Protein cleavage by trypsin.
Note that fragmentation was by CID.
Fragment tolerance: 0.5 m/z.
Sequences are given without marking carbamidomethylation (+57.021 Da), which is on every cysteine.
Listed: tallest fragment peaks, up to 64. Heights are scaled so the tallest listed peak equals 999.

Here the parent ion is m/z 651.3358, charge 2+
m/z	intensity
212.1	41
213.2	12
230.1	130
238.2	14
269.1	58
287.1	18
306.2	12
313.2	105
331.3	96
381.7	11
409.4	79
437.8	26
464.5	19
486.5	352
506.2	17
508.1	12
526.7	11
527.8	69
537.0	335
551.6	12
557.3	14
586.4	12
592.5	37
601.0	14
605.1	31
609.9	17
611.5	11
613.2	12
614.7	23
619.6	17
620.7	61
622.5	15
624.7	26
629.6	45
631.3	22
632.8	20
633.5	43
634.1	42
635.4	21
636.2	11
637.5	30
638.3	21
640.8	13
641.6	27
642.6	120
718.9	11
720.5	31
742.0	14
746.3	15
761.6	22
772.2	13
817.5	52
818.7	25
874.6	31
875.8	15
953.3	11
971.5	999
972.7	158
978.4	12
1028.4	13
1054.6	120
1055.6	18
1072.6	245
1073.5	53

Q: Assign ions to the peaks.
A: 212.1 b2-18; 230.1 b2; 313.2 b3-18; 331.3 b3; 409.4 y8^2+; 437.8 y9^2+; 486.5 y10^2+; 527.8 y11-18^2+; 537.0 y11^2+; 642.6 parent-18^2+; 720.5 y7; 817.5 y8; 874.6 y9; 971.5 y10; 972.7 y10 13C; 1054.6 y11-18; 1072.6 y11; 1073.5 y11 13C

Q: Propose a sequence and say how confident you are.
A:
  TKTPGPGAQSAMR, 99%

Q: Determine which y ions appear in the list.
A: y7, y8, y9, y10 and y11.

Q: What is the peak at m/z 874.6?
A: The ion at m/z 874.6 is y9, corresponding to the last 9 residues (GPGAQSAMR), charge 1+.

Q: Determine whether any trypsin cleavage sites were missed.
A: Yes: after K2 (1 in all).